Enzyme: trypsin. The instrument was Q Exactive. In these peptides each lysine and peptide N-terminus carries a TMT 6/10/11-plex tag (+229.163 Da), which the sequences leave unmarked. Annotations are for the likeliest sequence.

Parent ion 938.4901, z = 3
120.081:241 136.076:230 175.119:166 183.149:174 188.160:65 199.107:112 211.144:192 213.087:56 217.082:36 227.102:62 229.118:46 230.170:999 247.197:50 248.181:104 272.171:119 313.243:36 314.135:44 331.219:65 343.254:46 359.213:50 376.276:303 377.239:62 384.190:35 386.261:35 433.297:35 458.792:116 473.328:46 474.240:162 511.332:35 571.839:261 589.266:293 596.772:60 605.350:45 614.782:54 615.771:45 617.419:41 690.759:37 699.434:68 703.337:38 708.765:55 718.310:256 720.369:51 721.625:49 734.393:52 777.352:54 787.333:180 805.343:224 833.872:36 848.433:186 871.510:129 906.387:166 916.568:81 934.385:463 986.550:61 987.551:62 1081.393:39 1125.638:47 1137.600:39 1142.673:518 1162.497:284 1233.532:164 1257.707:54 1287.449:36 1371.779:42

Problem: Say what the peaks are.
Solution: 175.119 [y1] | 183.149 [int. PL-CO] | 199.107 [int. PE-CO] | 211.144 [int. PL] | 213.087 [int. DP] | 217.082 [int. ES] | 227.102 [int. PE] | 229.118 [int. ID] | 230.170 [cleaved tag] | 272.171 [y2] | 314.135 [int. PES] | 331.219 [a1] | 359.213 [b1] | 458.792 [y6²⁺] | 474.240 [b2] | 571.839 [y8²⁺] | 589.266 [b3] | 699.434 [y4-NH3] | 718.310 [b4] | 777.352 [a5] | 787.333 [b5-H2O] | 805.343 [b5] | 871.510 [int. PESLSK] | 906.387 [a6] | 934.385 [b6] | 1125.638 [y8-NH3] | 1142.673 [y8] | 1162.497 [b8] | 1233.532 [b9] | 1257.707 [y9]

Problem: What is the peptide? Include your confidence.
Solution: EDDESEIDAPLLDPESLSKPR
ID confidence: almost certain, 99%

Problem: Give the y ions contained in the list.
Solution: y1, y2, y6, y8 and y9.